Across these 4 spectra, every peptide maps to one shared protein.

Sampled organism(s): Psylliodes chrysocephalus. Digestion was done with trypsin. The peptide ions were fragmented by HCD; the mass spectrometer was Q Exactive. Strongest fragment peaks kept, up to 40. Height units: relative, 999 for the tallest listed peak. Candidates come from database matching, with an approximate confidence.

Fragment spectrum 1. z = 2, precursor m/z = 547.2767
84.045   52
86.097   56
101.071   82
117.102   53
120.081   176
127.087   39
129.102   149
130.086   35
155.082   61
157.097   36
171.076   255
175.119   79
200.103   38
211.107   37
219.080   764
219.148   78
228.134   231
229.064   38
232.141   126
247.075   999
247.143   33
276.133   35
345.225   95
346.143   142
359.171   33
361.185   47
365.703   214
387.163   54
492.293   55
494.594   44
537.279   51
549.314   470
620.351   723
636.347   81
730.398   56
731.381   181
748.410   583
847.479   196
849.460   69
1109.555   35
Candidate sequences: {"DMVQAGFLGR": "secure"}
Matched peaks: 84.05 is immonium Q-NH3, 86.10 is immonium L/I, 101.07 is immonium Q, 120.08 is immonium F, 175.12 is y1, 200.10 is int(QA), 219.08 is a2, 228.13 is int(VQ), 229.06 is b2-H2O, 232.14 is y2, 247.08 is b2, 276.13 is int(AGF), 345.23 is y3, 346.14 is b3, 492.29 is y4, 549.31 is y5, 620.35 is y6, 731.38 is y7-NH3, 748.41 is y7, 847.48 is y8

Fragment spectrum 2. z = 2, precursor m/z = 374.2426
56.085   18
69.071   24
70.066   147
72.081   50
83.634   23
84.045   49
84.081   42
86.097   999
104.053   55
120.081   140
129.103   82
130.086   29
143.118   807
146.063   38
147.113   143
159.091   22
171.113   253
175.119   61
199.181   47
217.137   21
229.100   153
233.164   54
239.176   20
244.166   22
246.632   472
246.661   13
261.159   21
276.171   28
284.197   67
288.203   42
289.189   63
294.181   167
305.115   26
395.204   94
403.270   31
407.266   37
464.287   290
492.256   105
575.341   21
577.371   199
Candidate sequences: {"GLIGLFK": "secure"}
Matched peaks: 84.08 is immonium K-NH3, 86.10 is immonium L/I, 120.08 is immonium F, 129.10 is y1-H2O, 130.09 is y1-NH3, 143.12 is a2, 147.11 is y1, 171.11 is b2, 233.16 is int(LF-CO), 261.16 is int(LF), 276.17 is y2-H2O, 284.20 is b3, 289.19 is y5++, 294.18 is y2, 407.27 is y3, 464.29 is y4, 577.37 is y5

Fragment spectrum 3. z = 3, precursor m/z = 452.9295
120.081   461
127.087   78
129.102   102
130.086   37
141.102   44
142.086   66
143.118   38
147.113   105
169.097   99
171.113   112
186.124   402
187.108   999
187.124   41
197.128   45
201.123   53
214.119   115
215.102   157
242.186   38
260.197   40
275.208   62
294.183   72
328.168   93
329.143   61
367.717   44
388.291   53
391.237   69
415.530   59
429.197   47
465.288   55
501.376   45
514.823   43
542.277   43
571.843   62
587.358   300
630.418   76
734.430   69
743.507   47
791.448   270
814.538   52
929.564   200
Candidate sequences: {"DVNVDALEILKK": "secure"}
Matched peaks: 129.10 is y1-H2O, 130.09 is y1-NH3, 147.11 is y1, 186.12 is int(VN-CO), 187.11 is a2, 214.12 is int(VN), 215.10 is b2, 242.19 is int(LK), 275.21 is y2, 329.14 is b3, 388.29 is y3, 429.20 is int(DALE), 465.29 is y8++, 501.38 is y4, 514.82 is y9++, 571.84 is y10++, 630.42 is y5, 743.51 is y6, 814.54 is y7, 929.56 is y8

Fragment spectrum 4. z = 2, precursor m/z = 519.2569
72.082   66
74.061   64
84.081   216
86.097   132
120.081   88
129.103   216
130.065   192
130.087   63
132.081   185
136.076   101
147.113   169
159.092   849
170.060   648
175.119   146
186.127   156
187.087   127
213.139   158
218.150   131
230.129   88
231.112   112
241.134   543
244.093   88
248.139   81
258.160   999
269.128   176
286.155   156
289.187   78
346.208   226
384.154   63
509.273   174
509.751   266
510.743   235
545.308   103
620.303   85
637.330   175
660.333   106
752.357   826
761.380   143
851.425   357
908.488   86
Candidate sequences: {"WVDQYGAAK": "secure"}
Matched peaks: 72.08 is immonium V, 84.08 is immonium K-NH3, 129.10 is y1-H2O, 130.09 is y1-NH3, 136.08 is immonium Y, 147.11 is y1, 159.09 is immonium W, 218.15 is y2, 244.09 is int(DQ), 258.16 is a2, 286.16 is b2, 289.19 is y3, 346.21 is y4, 509.27 is y5, 510.74 is precursor-NH3++, 620.30 is y6-NH3, 637.33 is y6, 752.36 is y7, 851.43 is y8

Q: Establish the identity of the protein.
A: Trifunctional enzyme subunit alpha, mitochondrial (PSYICH_LOCUS4018, A0A9P0CMP8).

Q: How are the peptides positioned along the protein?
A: GLIGLFK (333-339), DMVQAGFLGR (616-625), DVNVDALEILKK (642-653), WVDQYGAAK (714-722).

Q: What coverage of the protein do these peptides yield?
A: 5%, that is 38 of 758 residues.